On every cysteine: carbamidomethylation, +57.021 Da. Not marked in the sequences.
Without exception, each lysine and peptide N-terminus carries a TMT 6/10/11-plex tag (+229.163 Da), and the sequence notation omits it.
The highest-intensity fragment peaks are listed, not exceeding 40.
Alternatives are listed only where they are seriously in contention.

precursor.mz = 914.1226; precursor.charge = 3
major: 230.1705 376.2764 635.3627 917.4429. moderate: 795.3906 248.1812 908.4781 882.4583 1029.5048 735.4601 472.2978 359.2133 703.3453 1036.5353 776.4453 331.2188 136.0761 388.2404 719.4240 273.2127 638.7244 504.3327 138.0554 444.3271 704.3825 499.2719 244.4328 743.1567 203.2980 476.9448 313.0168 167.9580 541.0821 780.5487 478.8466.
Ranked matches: {"EIYCIQTNDNM(+15.99)LSHGNTQK": "99%"}
Mods: oxidation on M11
Elemental formula: C109[13C]8H188N30[15N]2O39S2
Calculated mass: 2739.3362 Da
Error: +3.6 ppm
Share of listed intensity explained: 53%
From protein: Thrombospondin type-1 domain-containing protein 7A (Thsd7a, Q69ZU6)
Species: Mus musculus
Stretches of unproven order: T7-H14, N16-T17
Ions assigned: Y immonium = 136.0761, tag ion = 230.1705, a1 = 331.2188, b1 = 359.2133, y1 = 376.2764, b2 = 472.2978, y2 = 504.3327, b3 = 635.3627, y4 = 719.4240, y5 = 776.4453, b4 = 795.3906, b5 = 908.4781, b6 = 1036.5353

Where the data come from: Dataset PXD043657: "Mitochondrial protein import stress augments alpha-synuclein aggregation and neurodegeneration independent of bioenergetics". This one is from Mus musculus. Cleaved with trypsin. Acquired on Orbitrap Fusion Lumos.